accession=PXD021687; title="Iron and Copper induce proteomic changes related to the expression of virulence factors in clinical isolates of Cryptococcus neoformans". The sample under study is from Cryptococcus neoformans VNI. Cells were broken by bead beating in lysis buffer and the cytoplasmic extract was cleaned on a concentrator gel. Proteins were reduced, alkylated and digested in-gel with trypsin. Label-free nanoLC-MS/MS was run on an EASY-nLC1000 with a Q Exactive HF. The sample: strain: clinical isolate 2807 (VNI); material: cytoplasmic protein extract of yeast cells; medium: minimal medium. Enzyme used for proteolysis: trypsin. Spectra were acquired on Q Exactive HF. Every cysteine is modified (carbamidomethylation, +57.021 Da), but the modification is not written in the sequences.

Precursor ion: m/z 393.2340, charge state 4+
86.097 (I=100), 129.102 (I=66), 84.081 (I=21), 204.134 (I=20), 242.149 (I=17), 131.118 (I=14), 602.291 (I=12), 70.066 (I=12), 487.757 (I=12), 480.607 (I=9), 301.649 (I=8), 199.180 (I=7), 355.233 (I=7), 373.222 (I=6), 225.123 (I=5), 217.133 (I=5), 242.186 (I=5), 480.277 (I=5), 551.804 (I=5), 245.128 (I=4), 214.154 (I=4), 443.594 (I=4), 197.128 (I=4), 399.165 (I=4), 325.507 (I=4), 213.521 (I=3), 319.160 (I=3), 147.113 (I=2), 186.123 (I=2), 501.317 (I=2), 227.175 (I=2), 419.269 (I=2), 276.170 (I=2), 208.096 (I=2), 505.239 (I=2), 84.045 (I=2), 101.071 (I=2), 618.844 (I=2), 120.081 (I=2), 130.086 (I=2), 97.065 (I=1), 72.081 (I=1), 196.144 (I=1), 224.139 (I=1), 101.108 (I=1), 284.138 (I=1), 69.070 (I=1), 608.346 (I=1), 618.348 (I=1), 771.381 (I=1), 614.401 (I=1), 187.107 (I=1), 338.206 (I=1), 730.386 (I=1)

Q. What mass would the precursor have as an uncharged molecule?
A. It comes to 1568.907 Da, via (m/z − 1.00728) × 4.

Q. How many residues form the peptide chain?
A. A total of 13 residues.

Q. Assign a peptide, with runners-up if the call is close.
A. LQLLKPFKPWDGK
Posterior probability: 0.99
Competing matches: none in contention

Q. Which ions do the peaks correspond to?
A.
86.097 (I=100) L/I immonium, 129.102 (I=66) y1-H2O, 84.081 (I=21) K-NH3 immonium, 204.134 (I=20) y2, 242.149 (I=17) b2, 131.118 (I=14) unassigned, 602.291 (I=12) y5, 70.066 (I=12) P immonium, 487.757 (I=12) y8²⁺, 480.607 (I=9) unassigned, 301.649 (I=8) y5²⁺, 199.180 (I=7) LL-CO internal, 355.233 (I=7) b3, 373.222 (I=6) KPF internal, 225.123 (I=5) b2-NH3, 217.133 (I=5) PF-CO internal, 242.186 (I=5) LK internal, 480.277 (I=5) unassigned, 551.804 (I=5) y9²⁺, 245.128 (I=4) PF internal, 214.154 (I=4) a2, 443.594 (I=4) y11³⁺, 197.128 (I=4) unassigned, 399.165 (I=4) PWD internal, 325.507 (I=4) y8³⁺, 213.521 (I=3) unassigned, 319.160 (I=3) y3, 147.113 (I=2) y1, 186.123 (I=2) y2-H2O, 501.317 (I=2) KPFK internal, 227.175 (I=2) LL internal, 419.269 (I=2) unassigned, 276.170 (I=2) FK internal, 208.096 (I=2) unassigned, 505.239 (I=2) y4, 84.045 (I=2) Q-NH3 immonium, 101.071 (I=2) Q immonium, 618.844 (I=2) unassigned, 120.081 (I=2) F immonium, 130.086 (I=2) y1-NH3, 97.065 (I=1) unassigned, 72.081 (I=1) unassigned, 196.144 (I=1) unassigned, 224.139 (I=1) b2-H2O, 101.108 (I=1) K immonium, 284.138 (I=1) PW internal, 69.070 (I=1) unassigned, 608.346 (I=1) y10²⁺, 618.348 (I=1) unassigned, 771.381 (I=1) PFKPWD internal, 614.401 (I=1) unassigned, 187.107 (I=1) y2-NH3, 338.206 (I=1) b3-NH3, 730.386 (I=1) y6

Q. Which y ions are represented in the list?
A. y1, y2, y3, y4, y5, y6, y8, y9, y10 and y11.

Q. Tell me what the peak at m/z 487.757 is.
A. The ion y8²⁺ accounts for m/z 487.757: the last 8 residues (PFKPWDGK), charge 2+.

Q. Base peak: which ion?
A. mz=86.097; ion=L/I immonium; description=the immonium ion of leucine or isoleucine

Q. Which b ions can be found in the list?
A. b2 and b3.